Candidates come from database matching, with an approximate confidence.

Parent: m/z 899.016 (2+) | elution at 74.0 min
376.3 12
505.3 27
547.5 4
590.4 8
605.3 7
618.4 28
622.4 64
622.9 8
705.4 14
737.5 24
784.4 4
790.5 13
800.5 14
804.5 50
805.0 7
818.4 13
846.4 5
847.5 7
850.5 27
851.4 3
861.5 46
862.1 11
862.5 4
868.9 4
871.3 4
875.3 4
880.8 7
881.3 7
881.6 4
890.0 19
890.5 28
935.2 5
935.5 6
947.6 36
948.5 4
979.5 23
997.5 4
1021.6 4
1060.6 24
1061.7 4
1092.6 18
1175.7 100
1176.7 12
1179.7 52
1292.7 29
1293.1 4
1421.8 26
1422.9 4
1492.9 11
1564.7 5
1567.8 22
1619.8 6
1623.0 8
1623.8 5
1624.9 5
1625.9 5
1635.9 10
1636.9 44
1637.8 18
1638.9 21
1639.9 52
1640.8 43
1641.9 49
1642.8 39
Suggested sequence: (+304.21)-AEISLELDK(+304.21)NG
ID confidence: firm, 99%
Other contenders: none close
Mods: a TMTpro tag on the N-terminus and a TMTpro tag on K9
Elemental formula: C66[13C]14H135N15[15N]4O26
Calculated monoisotopic mass: 1796.0177 Da
Matched intensity: 60%
Cleavages seen: 10 of 10
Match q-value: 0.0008
Organism: Streptomyces formicae
Measured neutral mass: 1796.017 Da
Stretches of unproven order: none
Fragment annotation: 376.3 b1, 505.3 b2, 590.4 a3, 605.3 y3-NH3, 618.4 b3, 622.4 y3, 705.4 b4, 737.5 y4, 790.5 a5, 800.5 b5-H2O, 804.5 b9(2+), 818.4 b5, 850.5 y5, 851.4 y5+i, 861.5 b10(2+), 890.0 prec-H2O(2+), 947.6 b6, 948.5 b6+i, 979.5 y6, 1060.6 b7, 1061.7 b7+i, 1092.6 y7, 1175.7 b8, 1176.7 b8+i, 1179.7 y8, 1292.7 y9, 1421.8 y10, 1422.9 y10+i

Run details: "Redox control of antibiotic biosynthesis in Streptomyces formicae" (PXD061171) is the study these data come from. Source organism: Streptomyces formicae. The sample: material: whole-cell biomass; medium: SFM agar; time: 5 days growth. Peptides were generated by digestion with trypsin. The peptide ions were fragmented by CID; the mass spectrometer was Orbitrap Eclipse. Expect fragment mass errors of up to 0.5 m/z.